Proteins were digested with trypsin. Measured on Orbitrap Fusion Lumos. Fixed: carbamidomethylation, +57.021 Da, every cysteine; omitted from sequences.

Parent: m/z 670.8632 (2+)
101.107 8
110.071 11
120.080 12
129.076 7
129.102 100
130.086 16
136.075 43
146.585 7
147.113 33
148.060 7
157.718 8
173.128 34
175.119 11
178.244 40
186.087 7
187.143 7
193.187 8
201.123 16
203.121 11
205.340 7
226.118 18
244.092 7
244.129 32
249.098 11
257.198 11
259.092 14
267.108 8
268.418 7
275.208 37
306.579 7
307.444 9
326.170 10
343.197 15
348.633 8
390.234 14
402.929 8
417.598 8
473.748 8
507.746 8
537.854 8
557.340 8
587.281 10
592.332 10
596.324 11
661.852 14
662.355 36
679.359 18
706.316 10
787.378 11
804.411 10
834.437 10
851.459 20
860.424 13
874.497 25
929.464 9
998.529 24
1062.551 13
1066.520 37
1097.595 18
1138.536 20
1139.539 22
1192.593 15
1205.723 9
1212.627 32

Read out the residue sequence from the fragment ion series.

A neutral mass of 1339.712 Da follows from the precursor at m/z 670.8632 with charge 2+.

y series read C-terminus first; origin at water plus a proton (19.018):
y1 147.113: +128.095 = K
y2 275.208: +128.095 = K
y3 390.234: +115.026 = D
y? 851.459: +461.225 = an unassigned stretch
y? 998.529: +147.070 = F
y? 1097.595: +99.066 = V
y? 1212.627: +115.032 = D
How far from the last y ion to MH+? 128.09 = K

b series, read from the N-terminus, starting from a proton (1.007):
b2 244.129: +243.122 = tentatively D + K, or R + S, order unknown
b3 343.197: +99.068 = V
b? 1066.520: +723.323 = an unassigned stretch
Whole peptide (MH+, less water) minus the last b ion: 256.19 = perhaps K + K

Sequence with mass gaps: KDVF[gap 461.225]DKK.

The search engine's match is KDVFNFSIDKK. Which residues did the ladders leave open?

461.225 Da is NFSI, whose residues add up to 461.227.
Whole peptide: calculated 1339.714 Da, measured 1339.712.

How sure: firm, 99%
Peak identities:
147.113 y1
275.208 y2
390.234 y3
851.459 y7
998.529 y8
1097.595 y9
1212.627 y10
244.129 b2
343.197 b3
1066.520 b9
129.102 y1-H2O
130.086 y1-NH3
257.198 y2-H2O
834.437 y7-NH3
226.118 b2-H2O
326.170 b3-NH3
587.281 b5-NH3
101.107 a1
661.852 parent-H2O^2
662.355 parent-NH3^2
120.080 imm(F)